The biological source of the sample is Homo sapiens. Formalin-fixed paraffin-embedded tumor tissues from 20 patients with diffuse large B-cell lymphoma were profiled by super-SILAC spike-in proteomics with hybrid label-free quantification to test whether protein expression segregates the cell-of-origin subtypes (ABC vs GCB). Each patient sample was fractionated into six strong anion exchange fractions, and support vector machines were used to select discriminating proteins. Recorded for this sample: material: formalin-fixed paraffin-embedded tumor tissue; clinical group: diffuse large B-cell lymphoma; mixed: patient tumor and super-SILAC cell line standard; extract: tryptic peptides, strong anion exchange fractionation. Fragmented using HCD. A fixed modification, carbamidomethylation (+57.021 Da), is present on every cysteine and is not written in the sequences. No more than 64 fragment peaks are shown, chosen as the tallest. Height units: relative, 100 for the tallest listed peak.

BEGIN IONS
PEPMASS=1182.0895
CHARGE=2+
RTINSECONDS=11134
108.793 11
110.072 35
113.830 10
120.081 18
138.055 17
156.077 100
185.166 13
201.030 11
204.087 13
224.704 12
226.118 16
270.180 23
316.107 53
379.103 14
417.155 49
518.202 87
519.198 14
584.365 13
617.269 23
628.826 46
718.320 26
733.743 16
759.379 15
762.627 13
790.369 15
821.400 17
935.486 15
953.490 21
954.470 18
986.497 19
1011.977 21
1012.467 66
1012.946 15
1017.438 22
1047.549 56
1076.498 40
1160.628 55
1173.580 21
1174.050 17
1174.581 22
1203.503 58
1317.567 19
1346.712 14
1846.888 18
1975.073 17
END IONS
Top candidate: IVGAPMHDLLLWNNATVTTCH (high)
Modifications: only the fixed ones | Elemental formula: C104H163N29O30S2 | Matched intensity: 57% | Backbone bonds with an ion: 12 of 20 | Observed mass: 2362.164 Da
Ions assigned: y1 = 156.08; y2 = 316.11; y3 = 417.16; y4 = 518.20; y5 = 617.27; y6 = 718.32; y9 = 1017.44; y10 = 1203.50; y17++ = 1011.98; b3 = 270.18; b8 = 821.40; b10 = 1047.55; b11 = 1160.63; b12 = 1346.71; a2 = 185.17; parent-NH3++ = 1173.58; int. GAP = 226.12; immonium H = 110.07